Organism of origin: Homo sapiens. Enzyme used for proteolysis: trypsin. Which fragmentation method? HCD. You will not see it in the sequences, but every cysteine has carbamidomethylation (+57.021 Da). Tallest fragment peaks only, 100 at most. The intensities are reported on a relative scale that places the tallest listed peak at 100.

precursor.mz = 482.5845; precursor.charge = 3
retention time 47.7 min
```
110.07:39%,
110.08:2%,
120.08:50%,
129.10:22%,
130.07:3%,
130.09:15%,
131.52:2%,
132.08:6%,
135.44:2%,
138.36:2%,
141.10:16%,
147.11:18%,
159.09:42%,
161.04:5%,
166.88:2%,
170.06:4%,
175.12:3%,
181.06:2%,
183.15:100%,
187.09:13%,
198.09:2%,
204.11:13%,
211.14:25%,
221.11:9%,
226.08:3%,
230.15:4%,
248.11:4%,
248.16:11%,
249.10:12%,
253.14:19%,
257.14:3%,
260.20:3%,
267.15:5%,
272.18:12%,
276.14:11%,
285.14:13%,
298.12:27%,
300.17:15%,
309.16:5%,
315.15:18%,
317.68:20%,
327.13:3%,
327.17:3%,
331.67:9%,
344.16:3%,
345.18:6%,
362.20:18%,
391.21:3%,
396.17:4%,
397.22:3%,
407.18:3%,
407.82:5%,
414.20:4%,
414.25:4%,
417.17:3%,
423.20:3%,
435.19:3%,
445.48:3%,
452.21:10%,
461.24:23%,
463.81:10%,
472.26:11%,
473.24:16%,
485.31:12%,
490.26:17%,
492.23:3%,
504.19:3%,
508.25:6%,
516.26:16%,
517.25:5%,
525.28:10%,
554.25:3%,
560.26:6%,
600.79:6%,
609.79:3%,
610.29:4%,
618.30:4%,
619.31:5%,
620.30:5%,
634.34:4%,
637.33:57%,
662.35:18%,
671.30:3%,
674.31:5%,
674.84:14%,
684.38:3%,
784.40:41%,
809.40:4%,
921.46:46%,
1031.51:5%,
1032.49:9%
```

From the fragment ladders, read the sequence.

Precursor at m/z 482.5845 and 3+, hence neutral mass 1444.732 Da.

For the y series, read from the C-terminus and start from water plus a proton (19.018):
y1 147.11: +128.09 = K
y2 248.16: +101.05 = T
y3 362.20: +114.04 = N
y4 490.26: +128.06 = Q
y5 637.33: +147.07 = F
y6 784.40: +147.07 = F
y7 921.46: +137.06 = H
The last y ion falls 524.28 short of MH+, which corresponds to an unresolved gap

For the b series, read from the N-terminus and start from a proton (1.007):
b2 211.14: +210.13 = a gap that may be L/I + P (this step gives no order)
b3 397.22: +186.08 = W
b4 525.28: +128.06 = Q
b5 662.35: +137.07 = H
b6 809.40: +147.05 = F

That gives [210.13 Da]WQHFFQNTK; these steps do not settle the rest.

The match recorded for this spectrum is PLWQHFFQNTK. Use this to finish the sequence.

210.13 = PL (calculated 210.137)
Calculated mass 1444.725 Da; observed 1444.732 Da.

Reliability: 99%
Fragment annotation: 110.07 imm. H | 120.08 imm. F | 129.10 y(1)-18 | 130.09 y(1)-17 | 147.11 y(1) | 159.09 imm. W | 183.15 a(2) | 211.14 b(2) | 230.15 y(2)-18 | 248.16 y(2) | 257.14 internal-HF-28 | 272.18 internal-LW-28 | 276.14 internal-FQ | 285.14 internal-HF | 300.17 internal-LW | 315.15 internal-WQ | 331.67 b(5)^2+ | 344.16 internal-QNT | 345.18 y(3)-17 | 362.20 y(3) | 397.22 b(3) | 423.20 internal-FFQ | 452.21 internal-WQH | 461.24 y(7)^2+ | 472.26 y(4)-18 | 473.24 y(4)-17 | 490.26 y(4) | 508.25 b(4)-17 | 516.26 y(8)-18^2+ | 525.28 b(4) | 560.26 internal-QHFF | 609.79 y(9)-17^2+ | 610.29 y(9)-17^2+ 13C | 618.30 y(9)^2+ | 619.31 y(5)-18 | 620.30 y(5)-17 | 637.33 y(5) | 662.35 b(5) | 674.84 y(10)^2+ | 784.40 y(6) | 809.40 b(6) | 921.46 y(7) | 1031.51 y(8)-18 | 1032.49 y(8)-17